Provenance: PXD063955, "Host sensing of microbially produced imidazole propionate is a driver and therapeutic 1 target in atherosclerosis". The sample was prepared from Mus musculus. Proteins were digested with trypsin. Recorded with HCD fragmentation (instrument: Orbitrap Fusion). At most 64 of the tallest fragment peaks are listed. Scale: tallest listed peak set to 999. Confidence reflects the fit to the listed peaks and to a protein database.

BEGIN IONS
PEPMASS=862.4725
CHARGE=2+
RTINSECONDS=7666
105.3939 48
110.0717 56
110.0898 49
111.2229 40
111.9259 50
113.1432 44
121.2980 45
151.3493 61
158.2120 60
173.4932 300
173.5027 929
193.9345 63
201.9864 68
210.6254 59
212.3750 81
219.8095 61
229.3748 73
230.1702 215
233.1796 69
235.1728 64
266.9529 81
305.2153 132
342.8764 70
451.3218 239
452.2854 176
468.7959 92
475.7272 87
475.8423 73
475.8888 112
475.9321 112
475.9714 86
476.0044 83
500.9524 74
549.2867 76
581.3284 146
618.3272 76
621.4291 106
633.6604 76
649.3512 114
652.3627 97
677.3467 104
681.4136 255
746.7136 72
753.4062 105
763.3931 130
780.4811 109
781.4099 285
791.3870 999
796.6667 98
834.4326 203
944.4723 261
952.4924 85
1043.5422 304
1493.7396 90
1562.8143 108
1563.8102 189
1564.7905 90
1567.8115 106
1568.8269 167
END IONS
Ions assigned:
mz,ion
451.3218,y_1
681.4136,y_3
780.4811,y_4
452.2854,b_1
581.3284,b_2
652.3627,b_3
781.4099,b_4
944.4723,b_5
1043.5422,b_6
763.3931,b_4-H2O
305.2153,cleaved tag
ID: (tmtpro)-FEAEYVTEK(tmtpro) (secure)
Calculated mass: 1722.9325 Da; Precursor error: -1.2 ppm; Bond coverage: 7 of 8; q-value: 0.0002; Species: Mus musculus